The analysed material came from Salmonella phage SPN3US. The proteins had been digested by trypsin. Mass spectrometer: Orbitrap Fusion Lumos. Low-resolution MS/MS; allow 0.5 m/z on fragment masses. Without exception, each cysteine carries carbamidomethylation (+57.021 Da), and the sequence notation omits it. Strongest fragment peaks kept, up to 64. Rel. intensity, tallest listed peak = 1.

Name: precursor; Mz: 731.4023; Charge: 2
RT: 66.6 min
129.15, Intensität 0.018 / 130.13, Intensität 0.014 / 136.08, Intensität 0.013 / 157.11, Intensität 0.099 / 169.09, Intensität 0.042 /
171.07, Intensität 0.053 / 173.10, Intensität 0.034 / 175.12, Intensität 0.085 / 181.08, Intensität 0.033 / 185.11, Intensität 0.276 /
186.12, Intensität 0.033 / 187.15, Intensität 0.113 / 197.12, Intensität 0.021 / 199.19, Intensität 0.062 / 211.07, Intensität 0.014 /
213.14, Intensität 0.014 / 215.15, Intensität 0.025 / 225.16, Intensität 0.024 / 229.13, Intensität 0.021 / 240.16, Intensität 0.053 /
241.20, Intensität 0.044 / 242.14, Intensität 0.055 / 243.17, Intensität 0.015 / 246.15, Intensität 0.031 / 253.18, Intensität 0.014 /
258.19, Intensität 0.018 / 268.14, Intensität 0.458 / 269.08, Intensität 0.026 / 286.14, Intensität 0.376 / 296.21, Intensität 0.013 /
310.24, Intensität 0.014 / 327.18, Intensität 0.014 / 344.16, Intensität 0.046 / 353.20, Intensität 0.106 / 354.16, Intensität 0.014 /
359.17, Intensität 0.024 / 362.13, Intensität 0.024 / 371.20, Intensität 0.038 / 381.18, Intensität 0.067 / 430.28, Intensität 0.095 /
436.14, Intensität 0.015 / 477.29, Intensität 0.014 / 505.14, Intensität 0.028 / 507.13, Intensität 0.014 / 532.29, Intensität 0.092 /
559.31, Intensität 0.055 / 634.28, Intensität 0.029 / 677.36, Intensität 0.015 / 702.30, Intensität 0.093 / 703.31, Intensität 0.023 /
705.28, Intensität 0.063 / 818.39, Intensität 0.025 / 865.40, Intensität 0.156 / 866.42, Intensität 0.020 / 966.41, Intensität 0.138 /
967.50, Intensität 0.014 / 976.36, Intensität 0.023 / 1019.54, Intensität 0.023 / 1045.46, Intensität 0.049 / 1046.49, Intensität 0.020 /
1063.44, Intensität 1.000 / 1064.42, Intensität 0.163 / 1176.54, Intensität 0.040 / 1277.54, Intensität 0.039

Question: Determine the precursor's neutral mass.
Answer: The m/z less the proton mass (1.00728), all multiplied by 2, is 1460.790 Da.

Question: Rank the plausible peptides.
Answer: LATLPTYE(me)EAIAR
Conf.: 0.85
Could also be: none in contention

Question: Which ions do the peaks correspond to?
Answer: y1+ 175.12, y2+ 246.15, y3+ 359.17, y4+ 430.28, y5+ 559.31, y6+ 702.30, y7+ 865.40, y8+ 966.41, y9+ 1063.44, y9++ 532.29, y10+ 1176.54, y11+ 1277.54, b2+ 185.11, b3+ 286.14, y2-NH3+ 229.13, y9-H2O+ 1045.46, b3-H2O+ 268.14, b4-H2O+ 381.18, a3+ 258.19, a4+ 371.20, a2+ or y1-H2O+ 157.11, imm Y 136.08, y6+ isotope 703.31, y7+ isotope 866.42, y8+ isotope 967.50, y9+ isotope 1064.42